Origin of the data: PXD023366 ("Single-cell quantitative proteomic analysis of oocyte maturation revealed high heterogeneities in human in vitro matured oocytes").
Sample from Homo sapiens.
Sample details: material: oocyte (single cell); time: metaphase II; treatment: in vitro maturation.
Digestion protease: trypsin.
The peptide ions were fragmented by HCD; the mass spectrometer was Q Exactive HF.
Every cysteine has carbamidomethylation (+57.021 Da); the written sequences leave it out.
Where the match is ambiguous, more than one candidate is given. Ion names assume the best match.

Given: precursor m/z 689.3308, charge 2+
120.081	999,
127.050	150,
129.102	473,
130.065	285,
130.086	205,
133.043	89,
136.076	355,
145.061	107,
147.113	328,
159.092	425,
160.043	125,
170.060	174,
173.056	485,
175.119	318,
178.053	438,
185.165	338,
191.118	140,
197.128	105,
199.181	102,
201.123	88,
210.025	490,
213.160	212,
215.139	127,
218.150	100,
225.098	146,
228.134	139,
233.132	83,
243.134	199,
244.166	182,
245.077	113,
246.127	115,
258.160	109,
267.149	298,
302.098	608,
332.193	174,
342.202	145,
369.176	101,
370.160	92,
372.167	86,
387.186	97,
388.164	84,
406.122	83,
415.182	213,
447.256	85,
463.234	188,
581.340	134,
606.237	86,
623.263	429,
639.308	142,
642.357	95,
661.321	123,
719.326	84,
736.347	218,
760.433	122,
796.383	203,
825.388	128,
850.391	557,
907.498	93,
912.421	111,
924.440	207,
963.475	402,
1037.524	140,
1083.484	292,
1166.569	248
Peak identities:
129.102,y1-H2O+
130.086,y1-NH3+
133.043,immonium C(cam)
145.061,a2+
147.113,y1+
173.056,b2+
201.123,y2-NH3+
218.150,y2+
302.098,b3+
332.193,y3+
387.186,a4+
388.164,int. NIC
406.122,int. CMN
415.182,b4+
463.234,y4+
606.237,y5-NH3+
623.263,y5+
719.326,y6-NH3+
736.347,y6+
850.391,y7+
963.475,y8+
Ranking: {"GDELLNICMNAK": "almost certain"}
Modifications: only the fixed ones
Chemical formula: C56H96N16O20S2
Mass error: +3.1 ppm
Protein: Sperm-egg fusion protein Juno (IZUMO1R, A6ND01)
Measured neutral mass: 1376.647 Da
Cleavage: one end was not made by the enzyme
Residues whose order the peaks leave open: G1-D2